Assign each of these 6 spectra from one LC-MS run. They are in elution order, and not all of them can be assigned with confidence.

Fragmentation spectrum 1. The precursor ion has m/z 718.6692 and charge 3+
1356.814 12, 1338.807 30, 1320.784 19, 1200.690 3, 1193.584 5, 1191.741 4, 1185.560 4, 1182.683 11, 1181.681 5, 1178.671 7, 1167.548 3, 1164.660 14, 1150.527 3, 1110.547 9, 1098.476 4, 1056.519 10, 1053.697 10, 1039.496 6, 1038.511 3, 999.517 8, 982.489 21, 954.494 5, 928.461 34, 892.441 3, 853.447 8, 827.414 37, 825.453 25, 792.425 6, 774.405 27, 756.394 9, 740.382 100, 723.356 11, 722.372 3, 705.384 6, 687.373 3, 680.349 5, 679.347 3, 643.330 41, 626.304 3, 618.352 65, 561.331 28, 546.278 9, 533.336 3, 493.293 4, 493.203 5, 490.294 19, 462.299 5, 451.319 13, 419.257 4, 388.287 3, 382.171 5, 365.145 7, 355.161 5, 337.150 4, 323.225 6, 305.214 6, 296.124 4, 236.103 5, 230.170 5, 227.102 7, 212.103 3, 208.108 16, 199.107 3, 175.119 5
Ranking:
* [+304.2071]-GGAAGSS[+79.9663]PEQTSPPGGAWR: 98%
PTMs: a TMTpro tag on the N-terminus and phosphorylation on S7 | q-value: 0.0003 | Protein's organism: Mus musculus
Explained peaks: 175.119: y1 +R; 546.278: y5; 643.330: y6 +P; 740.382: y7 +P; 827.414: y8 +S; 928.461: y9 +T; 1056.519: y10 +Q; 1185.560: y11 +E; 419.257: b2 +[+304.2071]-GG; 490.294: b3 +A; 561.331: b4 +A; 618.352: b5 +G; 705.384: b6 +S; 1098.476: b9 +S[+79.9663]PE; 208.108: y3-17(2+); 626.304: y6-17; 723.356: y7-17; 1038.511: y10-18; 1039.496: y10-17; 1167.548: y11-18; 687.373: b6-18; 774.405: b7-98; 462.299: a3; 533.336: a4; 199.107: internal PE-28; 212.103: internal PGG; 227.102: internal PE; 337.150: internal PEQ-18; 355.161: internal PEQ; 305.214: cleaved tag

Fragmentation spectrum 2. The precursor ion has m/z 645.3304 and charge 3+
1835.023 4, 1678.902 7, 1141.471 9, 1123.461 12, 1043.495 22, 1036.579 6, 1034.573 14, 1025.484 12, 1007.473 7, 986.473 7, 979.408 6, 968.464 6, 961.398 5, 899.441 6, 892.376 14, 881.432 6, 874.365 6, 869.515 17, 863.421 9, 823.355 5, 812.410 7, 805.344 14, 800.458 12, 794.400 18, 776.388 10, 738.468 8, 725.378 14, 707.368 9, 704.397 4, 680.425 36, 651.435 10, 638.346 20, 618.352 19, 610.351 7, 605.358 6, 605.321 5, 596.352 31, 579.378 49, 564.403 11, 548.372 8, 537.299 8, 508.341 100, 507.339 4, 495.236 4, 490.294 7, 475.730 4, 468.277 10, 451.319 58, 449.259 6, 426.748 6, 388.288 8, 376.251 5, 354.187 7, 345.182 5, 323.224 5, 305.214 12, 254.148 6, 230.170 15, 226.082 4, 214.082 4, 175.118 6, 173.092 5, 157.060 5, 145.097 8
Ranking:
* [+304.2071]-YS[+79.9663]TSSSSGLTAGK[+304.2071]: 90%
* [+304.2071]-YST[+79.9663]SSSSGLTAGK[+304.2071]: 5%
These differ only in where the modification sits.
PTMs: a TMTpro tag on the N-terminus, phosphorylation on S2 and a TMTpro tag on K13 | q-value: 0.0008 | Protein's organism: Mus musculus
Explained peaks, assuming the first: 451.319: y1 +K[+304.2071]; 508.341: y2 +G; 579.378: y3 +A; 680.425: y4 +T; 468.277: b1 +[+304.2071]-Y; 823.355: b4 +S[+79.9663]TS; 1141.471: b8; 537.299: b2-98; 638.346: b3-98; 725.378: b4-98; 805.344: b4-18; 812.410: b5-98; 892.376: b5-18; 899.441: b6-98; 979.408: b6-18; 986.473: b7-98; 1043.495: b8-98; 1123.461: b8-18; 145.097: internal TA-28; 173.092: internal TA; 305.214: cleaved tag

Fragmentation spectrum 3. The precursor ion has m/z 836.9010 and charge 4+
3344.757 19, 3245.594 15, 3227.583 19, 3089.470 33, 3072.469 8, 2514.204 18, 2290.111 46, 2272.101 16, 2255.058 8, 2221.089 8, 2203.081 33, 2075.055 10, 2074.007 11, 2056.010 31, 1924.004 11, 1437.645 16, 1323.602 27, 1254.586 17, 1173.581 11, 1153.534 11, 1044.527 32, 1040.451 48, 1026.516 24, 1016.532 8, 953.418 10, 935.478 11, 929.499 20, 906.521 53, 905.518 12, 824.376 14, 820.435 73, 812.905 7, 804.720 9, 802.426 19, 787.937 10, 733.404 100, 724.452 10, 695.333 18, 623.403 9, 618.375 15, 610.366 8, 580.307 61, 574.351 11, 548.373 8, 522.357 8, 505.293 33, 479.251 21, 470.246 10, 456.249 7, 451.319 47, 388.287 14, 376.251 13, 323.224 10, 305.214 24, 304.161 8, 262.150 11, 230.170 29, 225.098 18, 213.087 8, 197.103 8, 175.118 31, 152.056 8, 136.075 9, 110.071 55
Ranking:
* [+304.2071]-AEIDSHSFGEK[+304.2071]NS[+79.9663]TLSEEDYIER: 95%
PTMs: a TMTpro tag on the N-terminus, a TMTpro tag on K11 and phosphorylation on S13 | Protein's organism: Mus musculus
Explained peaks: 175.118: y1 +R; 304.161: y2 +E; 580.307: y4 +YI; 695.333: y5 +D; 824.376: y6 +E; 953.418: y7 +E; 1040.451: y8 +S; 1153.534: y9 +L; 1254.586: y10 +T; 376.251: b1 +[+304.2071]-A; 505.293: b2 +E; 618.375: b3 +I; 733.404: b4 +D; 820.435: b5 +S; 479.251: b6(2+) +H; 1044.527: b7 +S; 1924.004: b12; 1323.602: y11-98; 1437.645: y12-98; 935.478: y13-98(2+); 2056.010: y15-98; 2203.081: y16-98; 2290.111: y17-98; 2514.204: y19-98; 802.426: b5-18; 470.246: b6-18(2+); 1026.516: b7-18; 1173.581: b8-18; 3072.469: b22-98; 1016.532: a7; 197.103: internal SH-28; 225.098: internal SH; 110.071: imm H; 136.075: imm Y; 305.214: cleaved tag

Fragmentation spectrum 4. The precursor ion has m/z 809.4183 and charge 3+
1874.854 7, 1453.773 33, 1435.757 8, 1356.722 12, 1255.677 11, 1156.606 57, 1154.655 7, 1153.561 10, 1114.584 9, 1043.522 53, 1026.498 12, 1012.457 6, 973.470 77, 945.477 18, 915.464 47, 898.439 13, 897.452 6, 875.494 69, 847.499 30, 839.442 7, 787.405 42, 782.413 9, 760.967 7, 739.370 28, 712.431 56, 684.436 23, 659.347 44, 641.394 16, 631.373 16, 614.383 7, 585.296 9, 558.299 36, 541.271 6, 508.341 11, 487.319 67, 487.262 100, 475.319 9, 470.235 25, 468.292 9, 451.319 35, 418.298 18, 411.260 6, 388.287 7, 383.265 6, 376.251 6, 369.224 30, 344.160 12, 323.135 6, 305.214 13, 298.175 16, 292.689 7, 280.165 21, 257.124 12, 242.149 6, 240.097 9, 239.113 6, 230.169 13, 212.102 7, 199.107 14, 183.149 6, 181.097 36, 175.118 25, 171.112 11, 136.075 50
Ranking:
* [+304.2071]-LS[+79.9663]PGAYPTVIQQQTAPSQR: 99%
PTMs: a TMTpro tag on the N-terminus and phosphorylation on S2 | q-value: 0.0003
Explained peaks: 175.118: y1 +R; 487.262: y4 +PSQ; 558.299: y5 +A; 659.347: y6 +T; 787.405: y7 +Q; 915.464: y8 +Q; 1043.522: y9 +Q; 1156.606: y10 +I; 1255.677: y11 +V; 1356.722: y12 +T; 1453.773: y13 +P; 418.298: b1 +[+304.2071]-L; 585.296: b2 +S[+79.9663]; 739.370: b4 +PG; 973.470: b6 +AY; 470.235: y4-17; 541.271: y5-17; 897.452: y8-18; 898.439: y8-17; 1026.498: y9-17; 1435.757: y13-18; 487.319: b2-98; 641.394: b4-98; 712.431: b5-98; 875.494: b6-98; 1153.561: b8-18; 945.477: a6; 171.112: internal PT-28; 181.097: internal PT-18; 199.107: internal PT; 242.149: internal IQ; 257.124: internal QQ; 280.165: internal PTV-18; 298.175: internal PTV; 411.260: internal PTVI; 136.075: imm Y; 305.214: cleaved tag

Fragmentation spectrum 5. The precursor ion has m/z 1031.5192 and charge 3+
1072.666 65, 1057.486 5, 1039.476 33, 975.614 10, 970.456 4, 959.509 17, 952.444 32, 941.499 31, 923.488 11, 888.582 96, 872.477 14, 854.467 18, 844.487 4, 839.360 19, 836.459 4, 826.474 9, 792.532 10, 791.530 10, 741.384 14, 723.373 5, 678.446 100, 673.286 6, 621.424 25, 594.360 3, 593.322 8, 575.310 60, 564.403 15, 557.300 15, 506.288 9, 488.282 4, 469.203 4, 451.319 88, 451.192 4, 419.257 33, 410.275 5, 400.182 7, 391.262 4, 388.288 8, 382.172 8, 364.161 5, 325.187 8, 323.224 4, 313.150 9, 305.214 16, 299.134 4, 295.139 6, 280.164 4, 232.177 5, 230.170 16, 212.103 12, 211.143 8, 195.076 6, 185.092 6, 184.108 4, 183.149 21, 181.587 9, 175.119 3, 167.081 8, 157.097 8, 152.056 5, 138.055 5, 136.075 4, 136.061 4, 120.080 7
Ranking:
* [+304.2071]-NSS[+79.9663]PSISPNTSFASDGSPSPLGGIK[+304.2071]: 95%
PTMs: a TMTpro tag on the N-terminus, phosphorylation on S3 and a TMTpro tag on K25 | Protein's organism: Mus musculus
Explained peaks: 451.319: y1 +K[+304.2071]; 564.403: y2 +I; 621.424: y3 +G; 678.446: y4 +G; 791.530: y5 +L; 888.582: y6 +P; 975.614: y7 +S; 1072.666: y8 +P; 419.257: b1 +[+304.2071]-N; 506.288: b2 +S; 673.286: b3 +S[+79.9663]; 970.456: b6 +PSI; 1057.486: b7 +S; 488.282: b2-18; 575.310: b3-98; 839.360: b5-18; 872.477: b6-98; 952.444: b6-18; 959.509: b7-98; 1039.476: b7-18; 391.262: a1; 157.097: internal PS-28; 167.081: internal PS-18; 183.149: internal PL-28; 184.108: internal PN-28; 185.092: internal PS; 211.143: internal PL; 212.103: internal PN; 295.139: internal PNT-18; 299.134: internal SPN; 313.150: internal PNT; 325.187: internal PLGG; 400.182: internal SPNT; 120.080: imm F; 305.214: cleaved tag; 792.532: y5 iso1

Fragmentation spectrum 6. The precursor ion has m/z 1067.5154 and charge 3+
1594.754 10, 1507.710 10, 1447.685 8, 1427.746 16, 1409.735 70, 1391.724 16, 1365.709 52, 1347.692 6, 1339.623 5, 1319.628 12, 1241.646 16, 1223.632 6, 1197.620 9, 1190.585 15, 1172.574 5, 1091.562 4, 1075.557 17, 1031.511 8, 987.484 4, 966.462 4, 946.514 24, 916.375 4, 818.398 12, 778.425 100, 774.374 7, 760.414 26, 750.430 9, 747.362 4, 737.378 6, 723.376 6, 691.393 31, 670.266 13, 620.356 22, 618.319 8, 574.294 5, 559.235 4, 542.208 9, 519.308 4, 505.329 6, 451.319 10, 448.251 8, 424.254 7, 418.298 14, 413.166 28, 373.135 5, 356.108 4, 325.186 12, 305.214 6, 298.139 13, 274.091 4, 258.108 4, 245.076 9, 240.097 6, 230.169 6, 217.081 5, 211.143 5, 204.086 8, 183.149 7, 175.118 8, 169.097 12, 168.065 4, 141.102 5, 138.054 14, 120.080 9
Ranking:
* [+304.2071]-LSDASPAEDEQFVPAPLNVAETS[+79.9663]SSVR: 65%
* [+304.2071]-LSDASPAEDEQFVPAPLNVAET[+79.9663]SSSVR: 30%
These differ only in where the modification sits.
Protein's organism: Mus musculus
Explained peaks, assuming the first: 175.118: y1 +R; 448.251: y4 +SSV; 916.375: y8; 1339.623: y12; 1507.710: y14 +PA; 418.298: b1 +[+304.2071]-L; 505.329: b2 +S; 620.356: b3 +D; 691.393: b4 +A; 778.425: b5 +S; 946.514: b7 +PA; 1075.557: b8 +E; 1190.585: b9 +D; 1319.628: b10 +E; 1447.685: b11 +Q; 1594.754: b12 +F; 618.319: y6-98; 747.362: y7-98; 818.398: y8-98; 1031.511: y10-98; 1241.646: y12-98; 1409.735: y14-98; 760.414: b5-18; 1172.574: b9-18; 750.430: a5; 141.102: internal PA-28; 169.097: internal PA; 183.149: internal PL-28; 211.143: internal PL; 217.081: internal ED-28; 240.097: internal EQ-18; 245.076: internal ED; 258.108: internal EQ; 298.139: internal PAE; 325.186: internal PLN; 373.135: internal DEQ; 413.166: internal PAED; 424.254: internal PLNV; 542.208: internal PAEDE; 670.266: internal PAEDEQ; 120.080: imm F; 305.214: cleaved tag

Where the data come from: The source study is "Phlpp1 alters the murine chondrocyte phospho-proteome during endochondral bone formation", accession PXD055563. Sample source (organism): Mus musculus. Conditions of this sample: material: chondrocytes; extract: phosphopeptide enriched (Fe-NTA); fraction: 12. Digestion of the proteins employed trypsin. MS/MS acquired on Orbitrap Fusion Lumos.